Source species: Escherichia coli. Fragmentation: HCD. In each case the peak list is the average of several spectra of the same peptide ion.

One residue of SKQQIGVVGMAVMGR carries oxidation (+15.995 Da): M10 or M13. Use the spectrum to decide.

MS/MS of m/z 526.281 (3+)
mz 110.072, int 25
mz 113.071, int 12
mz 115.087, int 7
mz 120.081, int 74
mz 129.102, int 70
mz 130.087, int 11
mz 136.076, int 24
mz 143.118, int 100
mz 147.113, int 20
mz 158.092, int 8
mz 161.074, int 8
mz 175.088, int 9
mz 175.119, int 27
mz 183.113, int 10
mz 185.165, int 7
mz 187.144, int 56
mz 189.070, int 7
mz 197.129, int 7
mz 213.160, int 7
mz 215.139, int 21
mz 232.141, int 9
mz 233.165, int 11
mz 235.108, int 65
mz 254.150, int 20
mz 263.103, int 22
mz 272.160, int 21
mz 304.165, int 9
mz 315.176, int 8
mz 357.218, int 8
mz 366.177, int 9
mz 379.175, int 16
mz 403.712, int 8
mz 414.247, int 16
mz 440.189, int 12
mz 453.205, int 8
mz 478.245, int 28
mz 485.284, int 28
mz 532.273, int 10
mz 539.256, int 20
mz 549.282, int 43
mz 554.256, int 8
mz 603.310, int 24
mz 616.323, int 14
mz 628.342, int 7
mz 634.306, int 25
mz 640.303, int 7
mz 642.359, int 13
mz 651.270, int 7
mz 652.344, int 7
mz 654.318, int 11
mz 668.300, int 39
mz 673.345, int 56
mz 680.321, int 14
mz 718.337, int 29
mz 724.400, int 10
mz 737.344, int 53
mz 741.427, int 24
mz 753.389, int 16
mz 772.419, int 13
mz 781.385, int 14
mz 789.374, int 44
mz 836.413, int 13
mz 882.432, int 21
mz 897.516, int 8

On the basis of y3 at 379.175 and y4 at 478.245, the site that fits is M13, not M10. The modification is located at M13, i.e. SKQQIGVVGMAVM[Oxidation]GR.

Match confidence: 99%
Peak annotations:
- 158.092: y1-NH3
- 175.119: y1
- 232.141: y2
- 315.176: y3-CH4SO
- 379.175: y3
- 414.247: y4-CH4SO
- 478.245: y4
- 485.284: y5-CH4SO
- 549.282: y5
- 616.323: y6-CH4SO
- 642.359: b6
- 673.345: y7-CH4SO
- 680.321: y6
- 724.400: b7-NH3
- 737.344: y7
- 741.427: b7
- 772.419: y8-CH4SO
- 836.413: y8
- 897.516: b9